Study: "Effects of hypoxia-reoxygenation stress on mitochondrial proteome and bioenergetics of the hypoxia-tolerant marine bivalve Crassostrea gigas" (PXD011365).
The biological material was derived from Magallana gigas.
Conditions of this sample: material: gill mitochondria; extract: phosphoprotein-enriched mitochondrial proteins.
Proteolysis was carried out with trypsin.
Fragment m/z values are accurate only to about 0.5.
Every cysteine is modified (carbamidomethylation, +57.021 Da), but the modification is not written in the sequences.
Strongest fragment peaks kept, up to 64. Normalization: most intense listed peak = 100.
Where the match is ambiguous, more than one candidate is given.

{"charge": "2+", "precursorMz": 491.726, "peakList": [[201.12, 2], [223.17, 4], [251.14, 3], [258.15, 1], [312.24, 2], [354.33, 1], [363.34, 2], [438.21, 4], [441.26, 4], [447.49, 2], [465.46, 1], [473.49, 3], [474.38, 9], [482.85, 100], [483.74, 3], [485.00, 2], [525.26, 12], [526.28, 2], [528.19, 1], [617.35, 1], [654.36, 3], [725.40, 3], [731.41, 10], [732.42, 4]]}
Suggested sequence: QEAESGSFK
Conf.: 99%
PTMs: none; Elemental formula: C41H63N11O17; Intensity explained: 71%; Backbone bonds with an ion: 4 of 8; Observed mass: 981.437 Da; Order taken from the database: Q1-E2, G6-K9
Peak assignments:
258.15 b(2)
438.21 y(4)
441.26 b(4)-NH3
482.85 precursor-H2O++
525.26 y(5)
526.28 y(5) isotope
654.36 y(6)
725.40 y(7)